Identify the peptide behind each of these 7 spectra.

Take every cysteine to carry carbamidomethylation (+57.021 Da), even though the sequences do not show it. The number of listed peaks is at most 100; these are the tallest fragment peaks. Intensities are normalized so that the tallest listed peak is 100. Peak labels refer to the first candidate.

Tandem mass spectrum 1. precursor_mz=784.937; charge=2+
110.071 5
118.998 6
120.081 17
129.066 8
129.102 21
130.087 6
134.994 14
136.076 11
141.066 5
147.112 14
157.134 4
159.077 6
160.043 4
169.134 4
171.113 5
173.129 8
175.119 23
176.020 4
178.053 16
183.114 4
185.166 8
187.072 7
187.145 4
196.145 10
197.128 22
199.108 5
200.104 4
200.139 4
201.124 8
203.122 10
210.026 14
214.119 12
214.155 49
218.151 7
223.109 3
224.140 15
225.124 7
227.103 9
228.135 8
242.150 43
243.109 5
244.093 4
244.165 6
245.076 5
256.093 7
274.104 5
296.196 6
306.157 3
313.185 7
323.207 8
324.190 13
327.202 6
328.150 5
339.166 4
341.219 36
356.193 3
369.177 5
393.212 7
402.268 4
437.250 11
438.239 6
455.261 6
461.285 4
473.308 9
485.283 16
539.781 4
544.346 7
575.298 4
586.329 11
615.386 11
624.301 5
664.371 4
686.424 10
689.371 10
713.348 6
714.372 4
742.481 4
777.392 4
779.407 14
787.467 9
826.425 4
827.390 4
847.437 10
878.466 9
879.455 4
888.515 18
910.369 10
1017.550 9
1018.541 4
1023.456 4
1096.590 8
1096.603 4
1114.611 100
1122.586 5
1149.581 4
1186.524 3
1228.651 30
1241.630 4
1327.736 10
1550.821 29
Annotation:
| m/z | ion |
|---|---|
| 147.112 | y1 |
| 218.151 | y2 |
| 402.268 | y4 |
| 473.308 | y5 |
| 544.346 | y6 |
| 615.386 | y7 |
| 686.424 | y8 |
| 787.467 | y9 |
| 888.515 | y10 |
| 1017.550 | y11 |
| 1114.611 | y12 |
| 1228.651 | y13 |
| 1327.736 | y14 |
| 664.371 | y14(2+) |
| 242.150 | b2 |
| 341.219 | b3 |
| 455.261 | b4 |
| 129.102 | y1-18 |
| 130.087 | y1-17 |
| 200.139 | y2-18 |
| 201.124 | y2-17 |
| 1096.603 | y12-18 |
| 224.140 | b2-18 |
| 225.124 | b2-17 |
| 323.207 | b3-18 |
| 324.190 | b3-17 |
| 437.250 | b4-18 |
| 438.239 | b4-17 |
| 1149.581 | b12-18 |
| 214.155 | a2 |
| 199.108 | int PE-28 |
| 214.119 | int VN |
| 227.103 | int PE |
| 327.202 | int LVN |
| 328.150 | int PET |
Proposed peptide: QLVNPETTAAAALAAK
Probability: 0.99
Close rivals: none

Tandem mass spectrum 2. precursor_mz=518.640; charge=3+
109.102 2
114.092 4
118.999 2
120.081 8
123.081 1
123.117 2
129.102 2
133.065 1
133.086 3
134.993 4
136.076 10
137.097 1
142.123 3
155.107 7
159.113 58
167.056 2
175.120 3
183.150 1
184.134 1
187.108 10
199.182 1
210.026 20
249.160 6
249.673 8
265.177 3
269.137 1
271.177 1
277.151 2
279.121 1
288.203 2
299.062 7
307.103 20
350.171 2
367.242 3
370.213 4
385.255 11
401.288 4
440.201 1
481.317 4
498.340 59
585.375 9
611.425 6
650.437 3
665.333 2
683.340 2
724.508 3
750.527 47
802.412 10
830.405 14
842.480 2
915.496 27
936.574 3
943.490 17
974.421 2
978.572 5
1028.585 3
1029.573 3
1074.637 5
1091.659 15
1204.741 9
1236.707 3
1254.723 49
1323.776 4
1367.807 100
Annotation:
| m/z | ion |
|---|---|
| 175.120 | y1 |
| 288.203 | y2 |
| 401.288 | y3 |
| 498.340 | y4 |
| 249.673 | y4(2+) |
| 611.425 | y5 |
| 724.508 | y6 |
| 830.405 | b9 |
| 943.490 | b10 |
| 271.177 | y2-17 |
| 481.317 | y4-17 |
| 802.412 | a9 |
| 915.496 | a10 |
Proposed peptide: DPSAPPPAPLLPLIR
Probability: 0.90
Close rivals: none

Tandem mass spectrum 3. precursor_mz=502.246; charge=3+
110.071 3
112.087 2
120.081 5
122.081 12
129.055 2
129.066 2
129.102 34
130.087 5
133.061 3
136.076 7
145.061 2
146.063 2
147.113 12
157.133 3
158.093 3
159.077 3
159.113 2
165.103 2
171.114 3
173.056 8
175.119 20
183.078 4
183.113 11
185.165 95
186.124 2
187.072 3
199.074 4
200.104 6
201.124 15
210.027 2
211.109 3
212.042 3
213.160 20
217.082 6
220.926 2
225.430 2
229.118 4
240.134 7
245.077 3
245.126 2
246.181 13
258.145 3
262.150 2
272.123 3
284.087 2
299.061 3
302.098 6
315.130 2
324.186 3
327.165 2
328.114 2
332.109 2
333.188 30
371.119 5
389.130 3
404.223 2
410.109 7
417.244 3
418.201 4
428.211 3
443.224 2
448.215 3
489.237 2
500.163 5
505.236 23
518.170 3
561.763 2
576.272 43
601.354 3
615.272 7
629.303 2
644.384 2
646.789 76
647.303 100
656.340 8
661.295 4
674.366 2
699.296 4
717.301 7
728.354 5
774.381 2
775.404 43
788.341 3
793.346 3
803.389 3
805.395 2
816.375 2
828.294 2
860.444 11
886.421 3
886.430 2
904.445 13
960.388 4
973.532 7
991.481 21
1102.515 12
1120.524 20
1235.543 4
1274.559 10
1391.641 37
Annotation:
| m/z | ion |
|---|---|
| 175.119 | y1 |
| 262.150 | y2 |
| 333.188 | y3 |
| 448.215 | y4 |
| 505.236 | y5 |
| 576.272 | y6 |
| 647.303 | y7 |
| 775.404 | y8 |
| 904.445 | y9 |
| 991.481 | y10 |
| 1120.524 | y11 |
| 1235.543 | y12 |
| 646.789 | y13(2+) |
| 1391.641 | y14 |
| 213.160 | b2 |
| 158.093 | y1-17 |
| 245.126 | y2-17 |
| 629.303 | y7-18 |
| 886.430 | y9-18 |
| 1102.515 | y11-18 |
| 1274.559 | y13-18 |
| 185.165 | a2 |
| 129.066 | int AG |
| 145.061 | int GD-28 |
| 159.077 | int AS |
| 173.056 | int GD |
| 187.072 | int DA |
| 200.104 | int AAG |
| 217.082 | int ES |
| 240.134 | int EK-18 |
| 245.077 | int DE |
| 258.145 | int EK |
| 272.123 | int VGD |
| 284.087 | int GDE-18 |
| 302.098 | int GDE |
| 315.130 | int AAGD |
| 332.109 | int DES |
| 389.130 | int GDES |
| 112.087 | immonium R-17 |
Proposed peptide: LVGDESEKAAGDASR
Probability: 0.99
Close rivals: none

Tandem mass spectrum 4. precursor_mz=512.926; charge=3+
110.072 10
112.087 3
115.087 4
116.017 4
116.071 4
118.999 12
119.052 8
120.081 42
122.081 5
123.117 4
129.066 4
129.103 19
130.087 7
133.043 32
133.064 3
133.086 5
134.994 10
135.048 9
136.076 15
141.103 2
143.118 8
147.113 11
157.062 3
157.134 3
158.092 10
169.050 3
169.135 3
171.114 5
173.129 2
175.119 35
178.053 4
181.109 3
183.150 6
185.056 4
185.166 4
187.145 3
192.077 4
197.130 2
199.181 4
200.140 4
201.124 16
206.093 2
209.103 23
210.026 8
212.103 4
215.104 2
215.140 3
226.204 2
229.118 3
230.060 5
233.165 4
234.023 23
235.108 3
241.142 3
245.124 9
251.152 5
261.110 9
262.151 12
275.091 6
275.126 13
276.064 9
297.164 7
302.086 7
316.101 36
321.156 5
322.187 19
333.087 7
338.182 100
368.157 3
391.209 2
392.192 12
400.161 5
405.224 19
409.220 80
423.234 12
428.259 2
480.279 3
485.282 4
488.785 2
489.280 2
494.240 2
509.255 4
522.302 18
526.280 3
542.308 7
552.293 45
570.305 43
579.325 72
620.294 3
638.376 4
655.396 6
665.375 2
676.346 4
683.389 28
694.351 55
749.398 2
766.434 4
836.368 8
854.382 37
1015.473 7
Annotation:
| m/z | ion |
|---|---|
| 175.119 | y1 |
| 262.151 | y2 |
| 409.220 | y3 |
| 522.302 | y4 |
| 579.325 | y5 |
| 694.351 | y6 |
| 854.382 | y7 |
| 209.103 | b2 |
| 322.187 | b3 |
| 423.234 | b4 |
| 570.305 | b5 |
| 683.389 | b6 |
| 1015.473 | b9 |
| 158.092 | y1-17 |
| 245.124 | y2-17 |
| 391.209 | y3-18 |
| 392.192 | y3-17 |
| 676.346 | y6-18 |
| 836.368 | y7-18 |
| 405.224 | b4-18 |
| 552.293 | b5-18 |
| 665.375 | b6-18 |
| 181.109 | a2 |
| 542.308 | a5 |
| 655.396 | a6 |
| 143.118 | int GI-28 |
| 171.114 | int GI |
| 187.145 | int LT-28 |
| 197.130 | int LT-18 |
| 215.140 | int LT |
| 235.108 | int FS |
| 251.152 | int HL |
| 276.064 | int CD |
| 333.087 | int CDG |
| 110.072 | immonium H |
| 112.087 | immonium R-17 |
| 120.081 | immonium F |
| 133.043 | immonium C(cam) |
Proposed peptide: AHLTFICDGIFSR
Probability: 0.99
Close rivals: none

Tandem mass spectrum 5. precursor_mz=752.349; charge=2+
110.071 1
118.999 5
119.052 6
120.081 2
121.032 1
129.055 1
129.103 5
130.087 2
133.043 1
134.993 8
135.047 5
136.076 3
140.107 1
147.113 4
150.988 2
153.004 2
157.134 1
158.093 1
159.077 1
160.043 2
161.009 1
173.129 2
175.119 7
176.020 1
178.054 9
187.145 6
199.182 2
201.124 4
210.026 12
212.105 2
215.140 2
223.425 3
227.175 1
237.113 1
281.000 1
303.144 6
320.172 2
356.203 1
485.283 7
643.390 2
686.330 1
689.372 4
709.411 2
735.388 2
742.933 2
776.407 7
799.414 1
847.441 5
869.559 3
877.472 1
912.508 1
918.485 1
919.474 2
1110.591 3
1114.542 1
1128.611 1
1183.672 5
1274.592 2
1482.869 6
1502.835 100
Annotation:
| m/z | ion |
|---|---|
| 175.119 | y1 |
| 686.330 | y5 |
| 799.414 | y6 |
| 912.508 | y7 |
| 1274.592 | y10 |
| 158.093 | y1-17 |
| 212.105 | b2-18 |
| 133.043 | immonium C(cam) |
| 136.076 | immonium Y |
Proposed peptide: QTCSDILNYYAR
Probability: 0.90
Close rivals: none

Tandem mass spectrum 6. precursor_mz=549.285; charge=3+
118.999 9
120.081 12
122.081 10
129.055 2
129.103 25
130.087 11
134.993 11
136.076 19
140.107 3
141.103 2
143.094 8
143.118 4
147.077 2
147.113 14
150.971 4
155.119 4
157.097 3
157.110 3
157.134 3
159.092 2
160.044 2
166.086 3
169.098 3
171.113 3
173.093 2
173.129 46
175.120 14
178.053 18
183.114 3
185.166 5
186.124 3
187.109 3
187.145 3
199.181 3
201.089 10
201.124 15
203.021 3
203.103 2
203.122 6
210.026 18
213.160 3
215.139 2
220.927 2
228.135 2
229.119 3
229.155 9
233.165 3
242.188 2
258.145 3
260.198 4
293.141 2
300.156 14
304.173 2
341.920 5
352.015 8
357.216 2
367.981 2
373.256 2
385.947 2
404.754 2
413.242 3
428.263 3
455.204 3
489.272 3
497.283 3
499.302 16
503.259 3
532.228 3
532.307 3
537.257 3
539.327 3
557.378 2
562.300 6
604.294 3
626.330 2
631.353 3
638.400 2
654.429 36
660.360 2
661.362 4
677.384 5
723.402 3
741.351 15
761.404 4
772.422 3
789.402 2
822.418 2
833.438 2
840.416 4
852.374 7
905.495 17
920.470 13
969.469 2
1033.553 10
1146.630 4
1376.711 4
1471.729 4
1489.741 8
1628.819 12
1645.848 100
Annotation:
| m/z | ion |
|---|---|
| 175.120 | y1 |
| 677.384 | y5 |
| 905.495 | y7 |
| 1489.741 | y13 |
| 497.283 | b5 |
| 626.330 | b6 |
| 741.351 | b7 |
| 840.416 | b8 |
| 969.469 | b9 |
| 1471.729 | b13 |
| 157.110 | y1-18 |
| 660.360 | y5-17 |
| 789.402 | y6-17 |
| 822.418 | b8-18 |
| 1645.848 | prec |
| 120.081 | immonium F |
Proposed peptide: RGPSVEDVEQAFRR
Probability: 0.90
Close rivals: none

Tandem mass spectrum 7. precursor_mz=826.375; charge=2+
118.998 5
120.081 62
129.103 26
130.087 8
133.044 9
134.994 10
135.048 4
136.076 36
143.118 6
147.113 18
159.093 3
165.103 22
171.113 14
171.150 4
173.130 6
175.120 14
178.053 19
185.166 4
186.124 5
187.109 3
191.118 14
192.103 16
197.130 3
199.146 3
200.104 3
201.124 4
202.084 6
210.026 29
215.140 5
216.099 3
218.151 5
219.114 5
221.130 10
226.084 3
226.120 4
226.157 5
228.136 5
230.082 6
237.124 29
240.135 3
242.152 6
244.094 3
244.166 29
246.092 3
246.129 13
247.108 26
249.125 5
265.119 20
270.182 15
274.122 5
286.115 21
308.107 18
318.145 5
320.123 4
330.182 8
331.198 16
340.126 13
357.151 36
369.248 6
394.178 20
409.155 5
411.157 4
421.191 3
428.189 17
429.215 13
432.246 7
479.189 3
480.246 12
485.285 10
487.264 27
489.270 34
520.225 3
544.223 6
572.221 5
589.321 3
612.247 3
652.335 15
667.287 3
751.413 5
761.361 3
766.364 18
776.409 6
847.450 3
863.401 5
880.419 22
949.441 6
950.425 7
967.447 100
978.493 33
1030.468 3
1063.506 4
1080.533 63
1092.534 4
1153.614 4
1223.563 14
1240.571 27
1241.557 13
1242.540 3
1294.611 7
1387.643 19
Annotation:
| m/z | ion |
|---|---|
| 147.113 | y1 |
| 244.166 | y2 |
| 331.198 | y3 |
| 432.246 | y4 |
| 489.270 | y5 |
| 652.335 | y6 |
| 766.364 | y7 |
| 880.419 | y8 |
| 967.447 | y9 |
| 1080.533 | y10 |
| 1240.571 | y11 |
| 1387.643 | y12 |
| 265.119 | b2 |
| 572.221 | b4 |
| 129.103 | y1-18 |
| 130.087 | y1-17 |
| 226.157 | y2-18 |
| 863.401 | y8-17 |
| 949.441 | y9-18 |
| 950.425 | y9-17 |
| 1063.506 | y10-17 |
| 247.108 | b2-18 |
| 394.178 | b3-18 |
| 667.287 | b5-18 |
| 237.124 | a2 |
| 544.223 | a4 |
| 173.130 | int LS-28 |
| 201.124 | int LS |
| 202.084 | int SN |
| 221.130 | int TF-28 |
| 246.129 | int CL-28 |
| 249.125 | int TF |
| 274.122 | int CL |
| 308.107 | int FC |
| 409.155 | int TFC |
| 421.191 | int FCL |
| 479.189 | int SNNY |
| 120.081 | immonium F |
| 133.044 | immonium C(cam) |
| 136.076 | immonium Y |
Proposed peptide: YTFCLSNNYGTSPK
Probability: 0.99
Close rivals: none

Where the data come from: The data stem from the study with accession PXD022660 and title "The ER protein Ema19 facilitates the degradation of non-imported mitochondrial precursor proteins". The study covers Chlamydomonas reinhardtii and Saccharomyces cerevisiae. The protein sample was treated with trypsin for digestion. The spectra were recorded on Q Exactive HF. Charge deconvolution was applied to those fragments whose charge was readable.